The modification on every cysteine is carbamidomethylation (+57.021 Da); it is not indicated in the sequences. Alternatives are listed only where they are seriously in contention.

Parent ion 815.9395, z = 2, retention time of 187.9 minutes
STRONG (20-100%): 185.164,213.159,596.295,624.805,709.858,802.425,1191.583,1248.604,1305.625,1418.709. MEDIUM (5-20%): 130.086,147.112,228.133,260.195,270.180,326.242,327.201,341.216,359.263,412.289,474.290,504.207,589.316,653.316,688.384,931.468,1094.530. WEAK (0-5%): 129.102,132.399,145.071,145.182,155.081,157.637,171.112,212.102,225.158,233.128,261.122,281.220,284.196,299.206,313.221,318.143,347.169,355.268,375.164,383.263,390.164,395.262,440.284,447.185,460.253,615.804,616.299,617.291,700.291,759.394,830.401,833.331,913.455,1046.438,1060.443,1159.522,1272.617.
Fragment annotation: 147.112 y1+ +K, 260.195 y2+ +L, 359.263 y3+ +V, 474.290 y4+ +D, 589.316 y5+ +D, 688.384 y6+ +V, 802.425 y7+ +N, 931.468 y8+ +E, 1094.530 y9+ +Y, 1191.583 y10+ +P, 596.295 y10++, 1248.604 y11+ +G, 624.805 y11++, 1305.625 y12+ +G, 653.316 y12++, 1418.709 y13+ +L, 709.858 y13++, 759.394 y14++ +V, 213.159 b2+ +IV, 326.242 b3+ +L, 383.263 b4+ +G, 440.284 b5+ +G, 129.102 y1-H2O+, 130.086 y1-NH3+, 913.455 y8-H2O+, 615.804 y11-H2O++, 616.299 y11-NH3++, 185.164 a2+, 355.268 a4+, 412.289 a5+, 155.081 int. GP, 171.112 int. LG, 212.102 int. GGP, 228.133 int. LGG, 233.128 int. PY-CO, 261.122 int. PY, 270.180 int. VLG, 318.143 int. GPY, 327.201 int. VLGG, 375.164 int. GGPY, 390.164 int. PYE, 447.185 int. GPYE, 504.207 int. PYEN
Match: IVLGGPYENVDDVLK (confident, 99%)
Modified residues: none
Elemental formula: C74H119N17O24
Theoretical neutral mass: 1629.8614 Da
Intensity explained: 92%
Bonds covered: 14 of 14
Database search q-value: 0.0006
Precursor neutral mass: 1629.864 Da
Order not fixed by the main ion series: none

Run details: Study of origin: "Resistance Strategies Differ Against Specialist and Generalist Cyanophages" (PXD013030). The sample: organism: Synechococcus; treatment: cyanophage infection. The protease used was trypsin. Note that the data were acquired on Q Exactive with HCD fragmentation.